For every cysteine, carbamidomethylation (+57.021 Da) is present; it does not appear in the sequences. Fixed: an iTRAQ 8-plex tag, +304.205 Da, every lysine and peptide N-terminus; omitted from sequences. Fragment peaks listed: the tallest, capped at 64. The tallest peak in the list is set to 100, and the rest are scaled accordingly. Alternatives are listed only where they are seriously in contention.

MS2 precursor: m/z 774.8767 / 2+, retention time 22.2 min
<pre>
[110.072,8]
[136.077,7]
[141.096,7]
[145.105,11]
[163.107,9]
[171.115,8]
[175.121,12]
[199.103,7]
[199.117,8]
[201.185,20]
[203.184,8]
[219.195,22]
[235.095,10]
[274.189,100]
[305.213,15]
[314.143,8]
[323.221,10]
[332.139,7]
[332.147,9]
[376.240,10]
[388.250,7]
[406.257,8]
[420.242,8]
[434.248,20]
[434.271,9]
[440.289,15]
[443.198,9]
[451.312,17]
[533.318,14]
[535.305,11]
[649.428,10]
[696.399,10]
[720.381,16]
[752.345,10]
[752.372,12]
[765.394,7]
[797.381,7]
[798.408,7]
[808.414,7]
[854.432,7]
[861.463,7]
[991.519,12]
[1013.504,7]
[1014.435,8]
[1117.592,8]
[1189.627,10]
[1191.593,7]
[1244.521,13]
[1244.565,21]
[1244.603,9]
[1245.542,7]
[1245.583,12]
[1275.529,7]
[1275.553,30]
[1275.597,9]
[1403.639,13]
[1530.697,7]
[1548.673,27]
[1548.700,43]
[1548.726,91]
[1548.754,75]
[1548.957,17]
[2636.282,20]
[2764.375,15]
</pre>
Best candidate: TEFDSFEDVR
Probability correct: 0.99
Modified residues: only the fixed ones
Elemental formula: C61[13C]7H101N16[15N]O24
Monoisotopic mass: 1547.7411 Da
Precursor error: -1.4 ppm
Intensity explained: 21%
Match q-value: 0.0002
Species: Arachis hypogaea
Neutral mass: 1547.739 Da
Stretches of unproven order: F3-D4, S5-D8
Fragment assignments: y2 at 274.189, b8 at 1275.553, intact tag at 305.213, y1 at 175.121, b2 at 535.305, y6 at 752.345, b1 at 406.257, y8 at 1014.435, b6-H2O at 1013.504, b4 at 797.381

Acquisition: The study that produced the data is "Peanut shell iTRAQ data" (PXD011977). The sample under study is from Arachis hypogaea. The protease used was trypsin. The mass spectrometer was TripleTOF 5600.